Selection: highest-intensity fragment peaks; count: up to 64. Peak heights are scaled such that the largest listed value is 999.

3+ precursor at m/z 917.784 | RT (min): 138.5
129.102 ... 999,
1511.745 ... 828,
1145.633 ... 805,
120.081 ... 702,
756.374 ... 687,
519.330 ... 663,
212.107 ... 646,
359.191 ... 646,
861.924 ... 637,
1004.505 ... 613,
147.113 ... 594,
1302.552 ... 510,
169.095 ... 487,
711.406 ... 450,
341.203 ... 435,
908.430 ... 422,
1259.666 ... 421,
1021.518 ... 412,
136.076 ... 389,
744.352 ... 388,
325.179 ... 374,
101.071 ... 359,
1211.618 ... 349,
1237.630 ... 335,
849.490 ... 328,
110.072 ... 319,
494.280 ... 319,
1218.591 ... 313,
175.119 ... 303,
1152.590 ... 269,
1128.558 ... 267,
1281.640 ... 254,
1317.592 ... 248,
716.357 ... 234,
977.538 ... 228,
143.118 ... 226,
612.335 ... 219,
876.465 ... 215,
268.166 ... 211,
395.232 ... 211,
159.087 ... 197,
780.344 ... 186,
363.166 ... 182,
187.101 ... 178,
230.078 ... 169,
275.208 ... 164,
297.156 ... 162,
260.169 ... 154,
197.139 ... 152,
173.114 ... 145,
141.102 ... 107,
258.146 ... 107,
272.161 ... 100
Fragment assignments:
* 147.113 = y1 +K
* 359.191 = y3 +PD
* 780.344 = y6 +EEY
* 908.430 = y7 +K
* 1021.518 = y8 +I
* 1004.505 = y17^2
* 363.166 = b3 +FSQ
* 744.352 = b6 +MLH
* 129.102 = y1-H2O
* 716.357 = a6
* 101.071 = immonium Q
* 110.072 = immonium H
* 120.081 = immonium F
* 136.076 = immonium Y
Peptide: FSQMLHPIFEEASNVIKEEYPDK
Estimated probability: 90%
Modified residues: none | Calculated mass: 2750.3262 Da | Share of listed intensity explained: 33% | Backbone bonds with an ion: 7 of 22 | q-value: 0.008 | Precursor neutral mass: 2750.330 Da | Order not shown by the fragments: F1-Q3, M4-H6, P7-V15, E18-Y20, P21-D22

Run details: The sample under study is from Gallus gallus. Spleen homogenized in SDS buffer, FASP digestion with trypsin/LysC after TCEP reduction and MMTS alkylation; nanoAcquity UPLC RP-18 160 min gradient, Q Exactive, data-dependent top-12 MS/MS, label-free quantification. Recorded for this sample: strain: specific-pathogen-free White Leghorn; material: spleen; time: 4 days post-infection. For digestion, trypsin was used. Mass spectrometer: Q Exactive.